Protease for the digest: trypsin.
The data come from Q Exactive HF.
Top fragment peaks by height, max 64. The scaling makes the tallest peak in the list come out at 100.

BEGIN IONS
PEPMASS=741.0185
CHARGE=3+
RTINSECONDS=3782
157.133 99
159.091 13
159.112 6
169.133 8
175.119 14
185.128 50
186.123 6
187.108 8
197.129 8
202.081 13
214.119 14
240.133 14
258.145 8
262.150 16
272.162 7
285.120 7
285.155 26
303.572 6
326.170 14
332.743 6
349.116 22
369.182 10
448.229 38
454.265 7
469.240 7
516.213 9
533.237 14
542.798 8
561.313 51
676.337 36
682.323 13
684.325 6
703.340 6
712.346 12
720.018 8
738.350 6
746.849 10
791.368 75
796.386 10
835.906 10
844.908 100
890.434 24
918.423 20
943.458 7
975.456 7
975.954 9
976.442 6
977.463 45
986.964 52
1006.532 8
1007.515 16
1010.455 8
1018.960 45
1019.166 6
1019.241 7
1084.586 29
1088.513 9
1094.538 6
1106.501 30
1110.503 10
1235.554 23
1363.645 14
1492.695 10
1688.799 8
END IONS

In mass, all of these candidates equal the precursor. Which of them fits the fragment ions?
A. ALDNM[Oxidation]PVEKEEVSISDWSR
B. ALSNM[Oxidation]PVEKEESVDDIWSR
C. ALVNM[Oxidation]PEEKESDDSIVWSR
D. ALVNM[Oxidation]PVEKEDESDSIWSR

Chosen: B (ALSNM[Oxidation]PVEKEESVDDIWSR).

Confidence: confident
Fragment assignments: y1 = 175.12, y2 = 262.15, y3 = 448.23, y4 = 561.31, y5 = 676.34, y6 = 791.37, y7 = 890.43, y8 = 977.46, y9 = 1106.50, y10 = 1235.55, y11 = 1363.65, y11²⁺ = 682.32, y12 = 1492.70, y12²⁺ = 746.85, y13²⁺ = 796.39, y14 = 1688.80, y14²⁺ = 844.91, y15²⁺ = 918.42, y16²⁺ = 975.46, y17²⁺ = 1018.96, b2 = 185.13, b3 = 272.16, b5 = 533.24, y9-H2O = 1088.51, y14-H2O²⁺ = 835.91, y17-CH4SO²⁺ = 986.96, y17-NH3²⁺ = 1010.46, b4-NH3 = 369.18, b5-CH4SO = 469.24, b5-NH3 = 516.21, a2 = 157.13, internal SV-CO = 159.11, internal PV-CO = 169.13, internal SV = 187.11, internal PV = 197.13, internal SN = 202.08, internal EK-H2O = 240.13, internal EK = 258.15, internal PVE = 326.17, internal SNM[Oxidation] = 349.12, internal PVEK = 454.27, internal PVEKEE = 712.35, immonium W = 159.09, y16²⁺ 13C = 975.95